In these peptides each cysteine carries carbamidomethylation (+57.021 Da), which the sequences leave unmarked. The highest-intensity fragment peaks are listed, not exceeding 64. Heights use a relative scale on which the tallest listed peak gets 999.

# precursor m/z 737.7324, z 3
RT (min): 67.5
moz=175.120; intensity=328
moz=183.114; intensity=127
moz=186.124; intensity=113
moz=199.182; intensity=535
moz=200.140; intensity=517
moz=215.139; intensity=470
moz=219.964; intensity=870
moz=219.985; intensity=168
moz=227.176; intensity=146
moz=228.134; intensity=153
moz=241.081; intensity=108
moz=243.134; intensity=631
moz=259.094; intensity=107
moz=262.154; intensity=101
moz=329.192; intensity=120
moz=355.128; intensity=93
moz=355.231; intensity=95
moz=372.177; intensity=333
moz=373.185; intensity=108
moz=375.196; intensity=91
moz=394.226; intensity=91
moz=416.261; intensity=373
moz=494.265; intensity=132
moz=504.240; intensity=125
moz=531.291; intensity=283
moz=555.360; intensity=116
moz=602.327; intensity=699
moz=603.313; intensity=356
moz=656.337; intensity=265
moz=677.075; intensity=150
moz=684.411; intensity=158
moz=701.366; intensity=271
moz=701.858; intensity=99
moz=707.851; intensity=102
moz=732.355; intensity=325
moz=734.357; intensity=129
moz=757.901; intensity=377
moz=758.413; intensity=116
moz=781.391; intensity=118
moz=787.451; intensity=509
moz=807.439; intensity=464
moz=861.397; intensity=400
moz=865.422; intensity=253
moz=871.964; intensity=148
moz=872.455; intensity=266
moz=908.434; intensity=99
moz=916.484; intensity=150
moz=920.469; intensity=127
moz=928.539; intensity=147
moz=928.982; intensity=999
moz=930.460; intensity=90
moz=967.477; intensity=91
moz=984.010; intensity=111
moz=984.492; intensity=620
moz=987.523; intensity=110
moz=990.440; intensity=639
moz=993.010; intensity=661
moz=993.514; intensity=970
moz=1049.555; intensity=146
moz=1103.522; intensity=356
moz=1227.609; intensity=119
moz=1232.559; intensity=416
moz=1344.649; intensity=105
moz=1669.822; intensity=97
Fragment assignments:
y1+	175.120
y3+	329.192
y5+	555.360
y6+	684.411
y8+	928.539
y12++	701.366
y13++	757.901
y14++	807.439
y15++	871.964
y16++	928.982
y17++	993.010
y18++	1049.555
b2+	227.176
b3+	355.231
b12++	707.851
y16-NH3++	920.469
y17-H2O++	984.010
y17-NH3++	984.492
a2+	199.182
y17++ isotope	993.514
Best candidate: LLQNEVLSRDDMIELLGPR 0.99
Mods: none
Elemental formula: C95H163N27O31S
Calculated monoisotopic mass: 2210.1729 Da
Backbone bonds with an ion: 13 of 18
From protein: AFG3 like matrix AAA peptidase subunit 2, isoform A (Afg3l2, Q8T4G5)

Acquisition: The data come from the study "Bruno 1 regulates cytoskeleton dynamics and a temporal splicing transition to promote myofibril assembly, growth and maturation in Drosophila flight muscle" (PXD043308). Sample origin: Drosophila melanogaster. Sample conditions: material: flight muscle. The protein sample was treated with trypsin for digestion. Spectra were recorded on Q Exactive HF using HCD fragmentation.